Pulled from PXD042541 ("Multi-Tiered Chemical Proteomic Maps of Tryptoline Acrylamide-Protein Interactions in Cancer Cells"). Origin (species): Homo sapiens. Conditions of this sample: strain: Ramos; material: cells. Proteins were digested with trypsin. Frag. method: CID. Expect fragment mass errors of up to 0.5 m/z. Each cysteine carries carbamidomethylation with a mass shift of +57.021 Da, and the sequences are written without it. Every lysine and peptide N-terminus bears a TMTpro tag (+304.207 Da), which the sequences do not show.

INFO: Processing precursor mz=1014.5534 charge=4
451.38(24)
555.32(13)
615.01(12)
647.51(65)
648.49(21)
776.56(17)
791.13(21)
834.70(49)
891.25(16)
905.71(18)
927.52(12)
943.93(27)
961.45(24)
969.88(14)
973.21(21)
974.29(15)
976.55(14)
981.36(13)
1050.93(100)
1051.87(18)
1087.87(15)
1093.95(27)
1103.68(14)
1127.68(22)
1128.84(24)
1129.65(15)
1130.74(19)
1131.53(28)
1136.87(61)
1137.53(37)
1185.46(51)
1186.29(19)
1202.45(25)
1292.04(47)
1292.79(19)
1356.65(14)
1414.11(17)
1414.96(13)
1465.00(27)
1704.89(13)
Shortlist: {"SAVMSFTVTDEPVYIDLTLSEN(deam)KEEPVK": 0.60, "SAVMSFTVTDEPVYIDLTLSENKEEPVK at M+1": 0.15, "other": 0.25}
Measured neutral mass: 4054.184 Da
Identified fragments for the leading candidate: 451.38: y1, 615.01: b9^2, 647.51: y3, 648.49: y3+i, 776.56: y4, 905.71: y5, 927.52: b6, 973.21: b15^2, 1103.68: y14-H2O^2, 1127.68: b8, 1128.84: b18-H2O^2, 1137.53: b18^2, 1185.46: b19-H2O^2 or y15-H2O^2, 1292.04: y17^2, 1356.65: y18^2, 1465.00: y20^2, 1704.89: b25^2